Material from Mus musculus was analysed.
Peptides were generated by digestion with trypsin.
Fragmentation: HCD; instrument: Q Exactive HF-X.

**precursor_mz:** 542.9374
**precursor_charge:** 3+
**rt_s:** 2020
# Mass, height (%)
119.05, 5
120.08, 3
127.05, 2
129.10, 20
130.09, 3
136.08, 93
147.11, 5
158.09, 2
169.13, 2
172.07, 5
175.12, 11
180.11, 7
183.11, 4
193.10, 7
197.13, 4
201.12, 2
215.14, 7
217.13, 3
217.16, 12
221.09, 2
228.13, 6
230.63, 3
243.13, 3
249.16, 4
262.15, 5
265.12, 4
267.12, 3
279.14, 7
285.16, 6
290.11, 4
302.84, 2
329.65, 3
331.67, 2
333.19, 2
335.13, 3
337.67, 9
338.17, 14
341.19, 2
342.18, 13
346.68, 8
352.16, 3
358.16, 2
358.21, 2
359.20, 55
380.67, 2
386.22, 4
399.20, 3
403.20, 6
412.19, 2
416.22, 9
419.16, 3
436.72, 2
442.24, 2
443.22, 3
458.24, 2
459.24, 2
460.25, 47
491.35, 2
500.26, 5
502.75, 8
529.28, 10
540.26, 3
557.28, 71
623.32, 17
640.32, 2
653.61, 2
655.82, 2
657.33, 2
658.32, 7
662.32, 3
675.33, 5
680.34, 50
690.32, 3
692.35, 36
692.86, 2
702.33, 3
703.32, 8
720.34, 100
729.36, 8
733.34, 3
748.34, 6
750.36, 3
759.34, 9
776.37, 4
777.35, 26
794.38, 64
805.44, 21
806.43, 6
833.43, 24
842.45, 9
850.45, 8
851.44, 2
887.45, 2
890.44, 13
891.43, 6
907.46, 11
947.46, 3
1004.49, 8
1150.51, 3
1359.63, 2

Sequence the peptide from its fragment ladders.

Precursor neutral mass is 1625.790 Da (m/z 542.9374, charge state 3+).

y ions, from the C-terminus, starting at water plus a proton (19.018):
y1 175.12: +156.10 = R
y2 262.15: +87.03 = S
y3 359.20: +97.05 = P
y4 460.25: +101.05 = T
y5 623.32: +163.07 = Y
y6 680.34: +57.02 = G
y7 794.38: +114.04 = N
y8 907.46: +113.08 = L/I
End of the y ladder to MH+: 719.34 = a gap (residues unknown)

The b series goes from the N-terminus, and its starting value is a proton (1.007):
b2 285.16: +284.15 = a gap that fits Q + R (order open)
b3 386.22: +101.06 = T
b4 500.26: +114.04 = N
b5 557.28: +57.02 = G
b6 720.34: +163.06 = Y
b7 833.43: +113.09 = L/I
b8 947.46: +114.03 = N
b9 1004.49: +57.03 = G

From these steps alone: [gap 284.15]TNGYLNGYTPSR. Any L could be I.

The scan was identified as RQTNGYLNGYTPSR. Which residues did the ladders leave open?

284.15: RQ, 284.160 by calculation
Whole peptide: calculated 1625.791 Da, measured 1625.790.

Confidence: confident, 99%
Assignments: 136.08 [imm. Y], 158.09 [y1-17], 172.07 [int NG], 175.12 [y1], 180.11 [y3^2], 193.10 [int GY-28], 221.09 [int GY], 228.13 [int LN], 230.63 [y4^2], 262.15 [y2], 265.12 [int YT], 279.14 [b5^2], 285.16 [b2], 331.67 [y6-18^2], 335.13 [int NGY], 341.19 [y3-18], 342.18 [y3-17], 352.16 [b6-17^2], 359.20 [y3], 386.22 [b3], 442.24 [y4-18], 443.22 [y4-17], 460.25 [y4], 500.26 [b4], 502.75 [b9^2], 529.28 [a5], 540.26 [b5-17], 557.28 [b5], 623.32 [y5], 662.32 [y6-18], 680.34 [y6], 692.35 [a6], 702.33 [b6-18], 703.32 [b6-17], 720.34 [b6], 776.37 [y7-18], 777.35 [y7-17], 794.38 [y7], 833.43 [b7], 890.44 [y8-17], 907.46 [y8], 947.46 [b8], 1004.49 [b9]